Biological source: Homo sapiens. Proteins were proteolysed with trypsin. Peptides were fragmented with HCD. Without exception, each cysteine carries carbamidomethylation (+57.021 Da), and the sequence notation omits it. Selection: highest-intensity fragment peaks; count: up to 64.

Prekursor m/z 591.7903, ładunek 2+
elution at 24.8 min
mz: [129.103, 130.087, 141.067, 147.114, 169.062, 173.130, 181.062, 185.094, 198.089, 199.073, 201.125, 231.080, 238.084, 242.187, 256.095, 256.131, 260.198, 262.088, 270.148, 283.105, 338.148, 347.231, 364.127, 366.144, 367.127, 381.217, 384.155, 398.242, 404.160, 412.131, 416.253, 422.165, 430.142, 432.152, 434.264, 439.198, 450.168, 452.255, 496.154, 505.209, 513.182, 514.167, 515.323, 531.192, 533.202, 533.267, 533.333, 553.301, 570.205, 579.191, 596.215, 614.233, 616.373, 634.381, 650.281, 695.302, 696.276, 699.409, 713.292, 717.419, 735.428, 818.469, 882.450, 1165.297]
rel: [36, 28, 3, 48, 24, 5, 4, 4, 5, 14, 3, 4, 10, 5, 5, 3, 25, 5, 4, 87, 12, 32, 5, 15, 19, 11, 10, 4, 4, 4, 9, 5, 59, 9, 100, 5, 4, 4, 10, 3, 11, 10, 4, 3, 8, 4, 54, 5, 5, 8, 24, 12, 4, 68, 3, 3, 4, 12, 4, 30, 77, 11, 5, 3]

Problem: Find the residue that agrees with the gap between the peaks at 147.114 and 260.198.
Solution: The gap is 113.084, which matches leucine or isoleucine (L/I), residue mass 113.084.

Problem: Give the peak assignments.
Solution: 129.103 = y1-H2O | 130.087 = y1-NH3 | 147.114 = y1 | 169.062 = b2-H2O | 173.130 = int. TV-CO | 201.125 = int. TV | 242.187 = y2-H2O | 260.198 = y2 | 262.088 = int. NM[Oxidation] | 283.105 = b3-H2O | 347.231 = y3 | 384.155 = b4-CH4SO | 416.253 = y4-H2O | 430.142 = b4-H2O | 434.264 = y4 | 515.323 = y5-H2O | 531.192 = b5-H2O | 533.333 = y5 | 616.373 = y6-H2O | 634.381 = y6 | 717.419 = y7-H2O | 735.428 = y7 | 818.469 = y8-CH4SO

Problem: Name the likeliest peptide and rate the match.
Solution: EGNM[Oxidation]TTVSSLK - 0.99

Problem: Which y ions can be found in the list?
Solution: y1, y2, y3, y4, y5, y6 and y7.

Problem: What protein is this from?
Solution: Tetratricopeptide repeat protein 21A (TTC21A, Q8NDW8), residues 262 to 272.

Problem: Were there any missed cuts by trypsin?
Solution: None present.

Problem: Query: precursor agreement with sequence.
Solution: Using the theoretical m/z of 591.7872, one obtains an error of +5.3 ppm.